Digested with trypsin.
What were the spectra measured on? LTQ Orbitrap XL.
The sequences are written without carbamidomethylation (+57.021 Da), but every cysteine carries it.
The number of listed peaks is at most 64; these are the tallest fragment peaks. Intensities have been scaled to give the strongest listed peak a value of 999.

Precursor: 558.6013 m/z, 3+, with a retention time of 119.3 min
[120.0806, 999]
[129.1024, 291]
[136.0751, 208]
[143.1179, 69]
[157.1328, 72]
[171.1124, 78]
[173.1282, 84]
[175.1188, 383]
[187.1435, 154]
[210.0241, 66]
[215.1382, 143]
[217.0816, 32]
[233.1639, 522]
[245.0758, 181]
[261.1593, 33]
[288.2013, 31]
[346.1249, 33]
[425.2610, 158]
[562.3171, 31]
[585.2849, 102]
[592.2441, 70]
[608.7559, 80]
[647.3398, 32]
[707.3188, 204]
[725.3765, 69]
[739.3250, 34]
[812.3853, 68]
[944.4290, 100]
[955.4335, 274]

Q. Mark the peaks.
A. 120.0806 (immonium F); 136.0751 (immonium Y); 175.1188 (y1); 187.1435 (int TI-CO); 215.1382 (int TI); 217.0816 (int DE-CO); 233.1639 (a2); 245.0758 (int DE); 261.1593 (b2); 288.2013 (y2); 346.1249 (int DET); 425.2610 (y3); 562.3171 (y4); 585.2849 (y9^2); 707.3188 (y11^2); 725.3765 (y5); 955.4335 (y7)

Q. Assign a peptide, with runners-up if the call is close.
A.
1. FLDETIDDYHHLR (prob. 0.99)

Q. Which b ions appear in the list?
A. b2.